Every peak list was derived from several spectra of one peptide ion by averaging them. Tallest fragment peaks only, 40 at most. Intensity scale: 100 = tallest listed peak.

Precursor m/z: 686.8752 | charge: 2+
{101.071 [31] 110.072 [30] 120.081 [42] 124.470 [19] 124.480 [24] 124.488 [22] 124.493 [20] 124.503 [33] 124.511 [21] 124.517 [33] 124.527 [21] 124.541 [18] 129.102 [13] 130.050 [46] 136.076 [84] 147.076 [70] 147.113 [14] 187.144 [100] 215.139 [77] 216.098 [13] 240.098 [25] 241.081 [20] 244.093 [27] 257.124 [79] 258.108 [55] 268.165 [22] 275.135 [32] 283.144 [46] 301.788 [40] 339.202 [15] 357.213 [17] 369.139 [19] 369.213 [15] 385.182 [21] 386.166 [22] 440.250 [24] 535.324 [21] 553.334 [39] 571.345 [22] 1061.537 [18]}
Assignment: TIALTAIQSAQQQ (0.90)
Modifications: none | Bond coverage: 4 of 12 | From protein: Phosphate acetyltransferase (pta, P0A9M8) | Residues: 702-714
Fragment ions: 101.07 imm(Q); 130.05 y1-NH3; 147.08 y1; 187.14 a2; 215.14 b2; 257.12 y2-H2O; 258.11 y2-NH3; 268.17 b3-H2O; 275.14 y2; 357.21 internal-ALTA; 385.18 y3-H2O; 386.17 y3-NH3; 553.33 b6-H2O; 571.35 b6

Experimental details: Species: Escherichia coli. Tandem mass spectra were obtained by HCD.